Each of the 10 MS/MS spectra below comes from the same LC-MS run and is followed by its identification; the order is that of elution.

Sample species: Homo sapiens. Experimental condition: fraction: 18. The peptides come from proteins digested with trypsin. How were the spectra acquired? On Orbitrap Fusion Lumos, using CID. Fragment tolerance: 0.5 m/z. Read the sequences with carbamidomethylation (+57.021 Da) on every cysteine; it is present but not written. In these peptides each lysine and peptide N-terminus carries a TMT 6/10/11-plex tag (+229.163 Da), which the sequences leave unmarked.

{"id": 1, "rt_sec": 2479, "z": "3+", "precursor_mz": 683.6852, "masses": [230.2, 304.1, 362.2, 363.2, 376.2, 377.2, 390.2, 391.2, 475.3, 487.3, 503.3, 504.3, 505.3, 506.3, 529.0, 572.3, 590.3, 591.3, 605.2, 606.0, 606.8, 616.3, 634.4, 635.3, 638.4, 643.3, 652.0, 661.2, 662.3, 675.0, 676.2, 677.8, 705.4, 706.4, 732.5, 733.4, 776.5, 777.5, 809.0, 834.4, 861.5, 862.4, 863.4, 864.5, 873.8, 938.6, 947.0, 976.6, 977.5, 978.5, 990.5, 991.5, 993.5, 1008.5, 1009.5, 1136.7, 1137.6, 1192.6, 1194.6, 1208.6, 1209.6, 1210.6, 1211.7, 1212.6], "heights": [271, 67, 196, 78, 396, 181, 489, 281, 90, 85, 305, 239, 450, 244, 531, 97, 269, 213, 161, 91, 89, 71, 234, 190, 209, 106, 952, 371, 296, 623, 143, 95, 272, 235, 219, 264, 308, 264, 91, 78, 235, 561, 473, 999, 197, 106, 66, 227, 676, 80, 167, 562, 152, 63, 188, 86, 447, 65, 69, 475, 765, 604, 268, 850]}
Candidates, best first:
1. RLSLGQGDSTEAATEER [high]
Calculated monoisotopic mass: 2048.0337 Da
Error: +0.0 ppm
From protein: Protein FAM83H (FAM83H, Q6ZRV2)
Location: 1001-1017
Fragment ions:
- 304.1: y2
- 529.0: b8 2+
- 572.3: b9 2+
- 605.2: y5
- 638.4: y12-H2O 2+
- 676.2: y6
- 677.8: precursor-H2O 3+
- 732.5: y14 2+
- 809.0: b14 2+
- 864.5: b15-H2O 2+
- 873.8: b15 2+
- 993.5: y9

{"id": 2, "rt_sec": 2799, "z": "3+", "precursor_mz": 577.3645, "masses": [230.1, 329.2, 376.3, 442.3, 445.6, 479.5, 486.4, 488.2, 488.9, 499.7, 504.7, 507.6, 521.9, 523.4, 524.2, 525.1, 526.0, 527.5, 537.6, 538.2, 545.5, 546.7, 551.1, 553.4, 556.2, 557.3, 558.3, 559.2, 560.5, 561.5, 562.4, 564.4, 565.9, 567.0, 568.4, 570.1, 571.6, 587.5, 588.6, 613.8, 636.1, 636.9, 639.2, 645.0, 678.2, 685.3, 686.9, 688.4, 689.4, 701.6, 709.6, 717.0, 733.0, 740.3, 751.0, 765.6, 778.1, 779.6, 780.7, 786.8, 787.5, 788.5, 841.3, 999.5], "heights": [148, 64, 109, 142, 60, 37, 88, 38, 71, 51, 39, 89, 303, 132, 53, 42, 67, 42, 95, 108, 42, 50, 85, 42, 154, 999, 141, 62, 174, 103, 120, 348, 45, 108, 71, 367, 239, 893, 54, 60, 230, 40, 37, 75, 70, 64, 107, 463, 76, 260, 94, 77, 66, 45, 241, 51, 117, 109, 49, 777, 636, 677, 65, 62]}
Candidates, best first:
1. VLDQKPSQK [very high]
Calculated monoisotopic mass: 1729.0707 Da
Error: +0.6 ppm
From protein: Microtubule-associated protein 9 (MAP9, Q49MG5)
Location: 405-413
Fragment ions:
- 329.2: b1
- 376.3: y1
- 442.3: b2
- 486.4: y2-H2O
- 521.9: b5 2+
- 523.4: y5 2+
- 557.3: b3
- 558.3: b3 isotope
- 570.1: b6 2+
- 571.6: precursor-H2O 3+
- 587.5: y6 2+
- 613.8: b7 2+
- 636.1: y7-H2O 2+
- 645.0: y7 2+
- 678.2: b8 2+
- 685.3: b4
- 688.4: y4
- 689.4: y4 isotope
- 701.6: y8 2+

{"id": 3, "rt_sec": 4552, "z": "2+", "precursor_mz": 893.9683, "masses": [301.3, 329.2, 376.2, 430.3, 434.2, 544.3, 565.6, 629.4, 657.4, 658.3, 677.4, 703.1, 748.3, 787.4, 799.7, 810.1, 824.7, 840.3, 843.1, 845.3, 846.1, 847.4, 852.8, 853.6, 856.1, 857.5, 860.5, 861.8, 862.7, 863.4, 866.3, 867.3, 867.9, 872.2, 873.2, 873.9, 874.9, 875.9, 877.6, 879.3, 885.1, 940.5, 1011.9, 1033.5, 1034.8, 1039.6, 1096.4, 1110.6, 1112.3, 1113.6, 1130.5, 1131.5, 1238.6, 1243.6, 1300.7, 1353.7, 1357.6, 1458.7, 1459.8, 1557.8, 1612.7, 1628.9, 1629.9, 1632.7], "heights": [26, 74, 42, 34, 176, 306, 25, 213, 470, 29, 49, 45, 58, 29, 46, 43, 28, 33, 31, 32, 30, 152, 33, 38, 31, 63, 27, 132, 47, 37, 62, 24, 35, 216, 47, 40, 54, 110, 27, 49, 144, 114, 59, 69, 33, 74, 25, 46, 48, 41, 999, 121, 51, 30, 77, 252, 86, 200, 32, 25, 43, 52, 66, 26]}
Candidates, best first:
1. VTGGIPGEVAQDMQR [very high]
Calculated monoisotopic mass: 1785.9246 Da
Error: -1.4 ppm
From protein: Arf-GAP with SH3 domain, ANK repeat and PH domain-containing protein 3 (ASAP3, Q8TDY4)
Location: 170-184
Fragment ions:
- 301.3: a1
- 329.2: b1
- 430.3: b2
- 434.2: y3
- 544.3: b4
- 629.4: a5
- 657.4: b5
- 658.3: b5 isotope
- 677.4: y5
- 748.3: y6
- 847.4: y7
- 885.1: precursor-H2O 2+
- 940.5: b8
- 1033.5: y9
- 1039.6: b9
- 1110.6: b10
- 1113.6: y10-NH3
- 1130.5: y10
- 1131.5: y10 isotope
- 1238.6: b11
- 1243.6: y11
- 1300.7: y12
- 1353.7: b12
- 1357.6: y13
- 1458.7: y14
- 1459.8: y14 isotope
- 1612.7: b14

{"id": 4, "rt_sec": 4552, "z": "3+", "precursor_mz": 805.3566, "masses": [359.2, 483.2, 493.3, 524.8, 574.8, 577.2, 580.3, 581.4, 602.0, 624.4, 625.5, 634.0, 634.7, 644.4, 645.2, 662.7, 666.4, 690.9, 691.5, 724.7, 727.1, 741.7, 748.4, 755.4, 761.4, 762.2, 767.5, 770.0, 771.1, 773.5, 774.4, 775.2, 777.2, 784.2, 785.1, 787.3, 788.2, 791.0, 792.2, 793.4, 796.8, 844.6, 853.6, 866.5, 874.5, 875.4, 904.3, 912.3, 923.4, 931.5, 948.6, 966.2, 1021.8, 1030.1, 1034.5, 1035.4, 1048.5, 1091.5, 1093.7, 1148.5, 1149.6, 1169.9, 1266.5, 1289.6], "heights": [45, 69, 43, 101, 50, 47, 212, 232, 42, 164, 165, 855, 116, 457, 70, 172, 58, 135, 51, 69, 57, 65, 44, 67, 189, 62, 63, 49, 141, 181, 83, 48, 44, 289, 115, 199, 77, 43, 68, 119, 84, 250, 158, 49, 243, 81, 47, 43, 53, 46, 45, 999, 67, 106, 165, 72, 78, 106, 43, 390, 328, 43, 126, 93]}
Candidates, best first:
1. GDVEMLCGGPPCQGFSGM(ox)NR [very high]
Calculated monoisotopic mass: 2413.0486 Da
Error: -0.3 ppm
From protein: DNA (cytosine-5)-methyltransferase 1 (DNMT1, P26358)
Location: 1215-1234
Fragment ions:
- 493.3: y4
- 580.3: y5
- 634.0: y11 2+
- 662.7: y12 2+ or b11-H2O 2+
- 690.9: y13 2+
- 761.4: b5
- 771.1: y14 2+
- 844.6: b14 2+
- 874.5: b6
- 875.4: b6 isotope
- 912.3: y8
- 1034.5: b7
- 1035.4: b7 isotope
- 1091.5: b8
- 1148.5: b9
- 1149.6: b9 isotope
- 1266.5: y11

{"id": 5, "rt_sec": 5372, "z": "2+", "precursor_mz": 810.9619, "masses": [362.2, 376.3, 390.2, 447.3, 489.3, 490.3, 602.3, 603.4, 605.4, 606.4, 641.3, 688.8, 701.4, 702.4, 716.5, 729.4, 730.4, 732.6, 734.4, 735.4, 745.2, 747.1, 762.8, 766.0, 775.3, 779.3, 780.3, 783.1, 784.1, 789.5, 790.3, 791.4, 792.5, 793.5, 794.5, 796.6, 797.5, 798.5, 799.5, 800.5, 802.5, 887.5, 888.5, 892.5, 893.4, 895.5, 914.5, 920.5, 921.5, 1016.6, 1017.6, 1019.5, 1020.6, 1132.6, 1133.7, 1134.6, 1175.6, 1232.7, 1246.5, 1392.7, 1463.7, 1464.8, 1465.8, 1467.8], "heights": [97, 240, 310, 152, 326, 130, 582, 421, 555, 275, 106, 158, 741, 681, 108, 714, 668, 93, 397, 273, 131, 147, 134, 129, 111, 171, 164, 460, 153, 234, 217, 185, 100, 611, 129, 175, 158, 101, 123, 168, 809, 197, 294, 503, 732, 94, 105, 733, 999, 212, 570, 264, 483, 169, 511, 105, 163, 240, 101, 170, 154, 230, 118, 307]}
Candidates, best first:
1. CVLVWEGTAK [very high]
Calculated monoisotopic mass: 1619.9111 Da
Error: -1.1 ppm
From protein: U4/U6 small nuclear ribonucleoprotein Prp3 (PRPF3, O43395)
Location: 630-639
Fragment ions:
- 362.2: a1
- 376.3: y1
- 390.2: b1
- 447.3: y2
- 489.3: b2
- 490.3: b2 isotope
- 602.3: b3
- 605.4: y4
- 606.4: y4 isotope
- 701.4: b4
- 734.4: y5
- 887.5: b5
- 920.5: y6
- 1016.6: b6
- 1019.5: y7
- 1132.6: y8

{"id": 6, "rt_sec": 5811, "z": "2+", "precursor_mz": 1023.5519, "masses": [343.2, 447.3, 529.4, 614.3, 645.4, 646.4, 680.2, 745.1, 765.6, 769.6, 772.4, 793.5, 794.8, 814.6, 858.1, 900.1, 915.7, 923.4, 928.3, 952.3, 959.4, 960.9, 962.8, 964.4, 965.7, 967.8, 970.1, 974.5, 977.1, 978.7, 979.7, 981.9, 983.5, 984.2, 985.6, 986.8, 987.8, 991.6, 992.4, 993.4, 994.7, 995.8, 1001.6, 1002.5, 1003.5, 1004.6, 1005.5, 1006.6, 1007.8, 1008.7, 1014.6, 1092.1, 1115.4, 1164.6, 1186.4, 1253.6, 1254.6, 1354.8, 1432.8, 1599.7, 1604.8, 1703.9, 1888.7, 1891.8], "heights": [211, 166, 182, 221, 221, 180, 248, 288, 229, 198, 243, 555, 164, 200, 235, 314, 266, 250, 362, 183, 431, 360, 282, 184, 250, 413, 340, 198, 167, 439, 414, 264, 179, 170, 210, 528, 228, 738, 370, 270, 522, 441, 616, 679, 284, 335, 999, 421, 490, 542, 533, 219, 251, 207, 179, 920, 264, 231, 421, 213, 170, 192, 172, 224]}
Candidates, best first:
1. LVSYTPAYLEGSCK [high]
Calculated monoisotopic mass: 2045.0909 Da
Error: -0.8 ppm
From protein: F-box only protein 5 (FBXO5, Q9UKT4)
Location: 71-84
Fragment ions:
- 343.2: b1
- 529.4: b3
- 680.2: y4
- 765.6: a5
- 793.5: b5
- 1014.6: precursor-H2O 2+
- 1253.6: y9
- 1254.6: y9 isotope
- 1354.8: y10
- 1604.8: y12
- 1703.9: y13

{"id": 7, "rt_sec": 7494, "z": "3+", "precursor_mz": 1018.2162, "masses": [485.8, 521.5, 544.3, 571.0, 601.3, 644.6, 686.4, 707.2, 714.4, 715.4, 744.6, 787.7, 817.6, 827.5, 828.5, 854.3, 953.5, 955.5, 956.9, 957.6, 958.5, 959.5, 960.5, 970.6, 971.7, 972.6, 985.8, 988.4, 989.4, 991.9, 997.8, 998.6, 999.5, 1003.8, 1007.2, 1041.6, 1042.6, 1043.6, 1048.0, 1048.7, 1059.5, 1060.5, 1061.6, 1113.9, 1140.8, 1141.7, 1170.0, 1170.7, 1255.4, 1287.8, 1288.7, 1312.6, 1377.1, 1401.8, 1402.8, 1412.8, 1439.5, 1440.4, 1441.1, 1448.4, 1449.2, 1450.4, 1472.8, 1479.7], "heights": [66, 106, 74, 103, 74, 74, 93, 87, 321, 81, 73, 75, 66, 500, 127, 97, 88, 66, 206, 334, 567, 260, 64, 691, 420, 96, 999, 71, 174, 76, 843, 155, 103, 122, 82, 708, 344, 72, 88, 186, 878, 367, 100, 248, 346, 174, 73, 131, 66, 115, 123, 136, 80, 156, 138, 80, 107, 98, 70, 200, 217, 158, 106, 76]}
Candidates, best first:
1. AENGLLMTPCYTANFVAPEVLKR [very high]
Calculated monoisotopic mass: 3051.6291 Da
Error: -0.8 ppm
Fragment ions:
- 521.5: y7 2+
- 544.3: b3
- 571.0: y8 2+
- 601.3: b4
- 644.6: y9 2+
- 686.4: a5
- 714.4: b5
- 715.4: b5 isotope
- 744.6: y4
- 787.7: y12 2+
- 817.6: b13-H2O 2+
- 827.5: b6
- 828.5: b6 isotope
- 953.5: y6-NH3
- 956.9: b15 2+
- 958.5: b7
- 959.5: b7 isotope
- 970.6: y6
- 971.7: y6 isotope
- 997.8: y15 2+
- 1041.6: y7
- 1042.6: y7 isotope
- 1048.0: y16 2+
- 1059.5: b8
- 1060.5: b8 isotope
- 1113.9: y17 2+
- 1140.8: y8
- 1141.7: y8 isotope
- 1255.4: y20 2+
- 1287.8: y9
- 1312.6: y21 2+
- 1377.1: y22 2+
- 1401.8: y10
- 1402.8: y10 isotope
- 1472.8: y11
- 1479.7: b11

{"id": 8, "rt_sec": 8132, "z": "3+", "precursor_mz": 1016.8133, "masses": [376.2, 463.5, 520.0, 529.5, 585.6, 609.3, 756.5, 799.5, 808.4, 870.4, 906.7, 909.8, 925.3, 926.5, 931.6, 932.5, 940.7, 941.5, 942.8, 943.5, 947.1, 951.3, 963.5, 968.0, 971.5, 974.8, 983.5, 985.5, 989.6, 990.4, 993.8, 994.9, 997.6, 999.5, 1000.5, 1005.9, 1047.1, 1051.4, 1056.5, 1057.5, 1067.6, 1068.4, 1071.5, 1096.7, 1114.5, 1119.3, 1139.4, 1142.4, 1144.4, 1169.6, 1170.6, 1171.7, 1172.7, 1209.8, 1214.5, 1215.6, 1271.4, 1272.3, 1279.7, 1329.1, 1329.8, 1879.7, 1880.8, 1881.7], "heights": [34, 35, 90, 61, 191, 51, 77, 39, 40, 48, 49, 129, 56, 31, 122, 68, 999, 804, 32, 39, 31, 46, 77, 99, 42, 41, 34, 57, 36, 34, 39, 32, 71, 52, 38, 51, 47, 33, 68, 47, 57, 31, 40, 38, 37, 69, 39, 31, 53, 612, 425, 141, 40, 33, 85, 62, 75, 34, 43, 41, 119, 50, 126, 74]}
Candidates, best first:
1. VPDEDASLIPPEMDNECVAQTWFR [high]
Calculated monoisotopic mass: 3047.4208 Da
Error: -0.9 ppm
From protein: Ral GTPase-activating protein subunit beta (RALGAPB, Q86X10)
Location: 262-285
Fragment ions:
- 585.6: b9 2+
- 609.3: y4
- 808.4: y6
- 925.3: b7-H2O
- 926.5: b7-H2O isotope
- 931.6: y15-H2O 2+
- 940.7: y15 2+
- 943.5: b7
- 1056.5: b8
- 1057.5: b8 isotope
- 1067.6: y8
- 1071.5: b17 2+
- 1169.6: b9
- 1170.6: b9 isotope
- 1879.7: y15

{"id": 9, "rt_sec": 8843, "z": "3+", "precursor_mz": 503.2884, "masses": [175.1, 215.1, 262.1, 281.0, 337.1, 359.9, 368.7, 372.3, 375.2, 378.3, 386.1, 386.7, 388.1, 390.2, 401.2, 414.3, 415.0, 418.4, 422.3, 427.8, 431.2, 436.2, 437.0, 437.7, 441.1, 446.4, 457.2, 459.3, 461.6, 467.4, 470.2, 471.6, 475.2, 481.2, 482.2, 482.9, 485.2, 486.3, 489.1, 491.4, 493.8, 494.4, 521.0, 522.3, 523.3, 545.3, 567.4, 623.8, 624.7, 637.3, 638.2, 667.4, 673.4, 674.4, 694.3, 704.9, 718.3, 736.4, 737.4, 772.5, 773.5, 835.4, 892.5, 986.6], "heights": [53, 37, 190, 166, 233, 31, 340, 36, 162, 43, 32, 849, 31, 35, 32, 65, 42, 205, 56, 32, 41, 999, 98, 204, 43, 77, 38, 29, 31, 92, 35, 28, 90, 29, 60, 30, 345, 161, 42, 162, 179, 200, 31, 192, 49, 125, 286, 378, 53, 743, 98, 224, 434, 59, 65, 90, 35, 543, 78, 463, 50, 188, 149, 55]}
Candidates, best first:
1. ALMQVVDFLSR [very high]
Calculated monoisotopic mass: 1506.8431 Da
Error: +0.2 ppm
From protein: NIF3-like protein 1 (NIF3L1, Q9GZT8)
Location: 217-227
Fragment ions:
- 175.1: y1
- 262.1: y2
- 368.7: y6 2+
- 375.2: y3
- 386.7: b5 2+
- 414.3: b2
- 418.4: y7 2+
- 436.2: b6 2+
- 482.2: y8 2+
- 493.8: b7 2+
- 522.3: y4
- 523.3: y4 isotope
- 545.3: b3
- 567.4: b8 2+
- 623.8: b9 2+
- 637.3: y5
- 638.2: y5 isotope
- 667.4: b10 2+
- 673.4: b4
- 674.4: b4 isotope
- 718.3: y6-H2O
- 736.4: y6
- 737.4: y6 isotope
- 772.5: b5
- 773.5: b5 isotope
- 835.4: y7
- 986.6: b7

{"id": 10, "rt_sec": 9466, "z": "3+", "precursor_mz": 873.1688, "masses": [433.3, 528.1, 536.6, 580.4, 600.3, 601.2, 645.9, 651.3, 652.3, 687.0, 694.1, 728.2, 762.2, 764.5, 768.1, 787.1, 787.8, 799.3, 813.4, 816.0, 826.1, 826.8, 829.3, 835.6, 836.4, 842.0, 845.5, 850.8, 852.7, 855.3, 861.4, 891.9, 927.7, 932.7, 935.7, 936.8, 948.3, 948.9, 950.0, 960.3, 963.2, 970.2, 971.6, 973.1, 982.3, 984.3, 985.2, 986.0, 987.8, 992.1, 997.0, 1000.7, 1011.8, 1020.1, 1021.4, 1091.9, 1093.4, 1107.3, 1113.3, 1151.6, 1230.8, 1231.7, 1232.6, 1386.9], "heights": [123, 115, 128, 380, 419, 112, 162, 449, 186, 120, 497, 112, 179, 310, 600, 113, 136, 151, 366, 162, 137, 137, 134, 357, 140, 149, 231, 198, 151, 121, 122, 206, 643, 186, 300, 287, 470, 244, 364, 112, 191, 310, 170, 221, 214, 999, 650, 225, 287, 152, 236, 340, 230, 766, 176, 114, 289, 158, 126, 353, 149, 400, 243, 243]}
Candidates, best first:
1. SPPYIFSPIPFLGHAIAFGK [very high]
Calculated monoisotopic mass: 2616.4874 Da
Error: -1.1 ppm
From protein: Lanosterol 14-alpha demethylase (CYP51A1, Q16850)
Location: 66-85
Fragment ions:
- 433.3: y2
- 580.4: y3
- 651.3: y4
- 652.3: y4 isotope
- 694.1: y11 2+
- 764.5: y5
- 768.1: y19 3+
- 799.3: y13 2+
- 835.6: y6
- 836.4: y6 isotope
- 891.9: b14 2+
- 927.7: b15 2+
- 984.3: b16 2+
- 1020.1: b17 2+
- 1151.6: y19 2+
- 1231.7: b9
- 1232.6: b9 isotope
- 1386.9: y11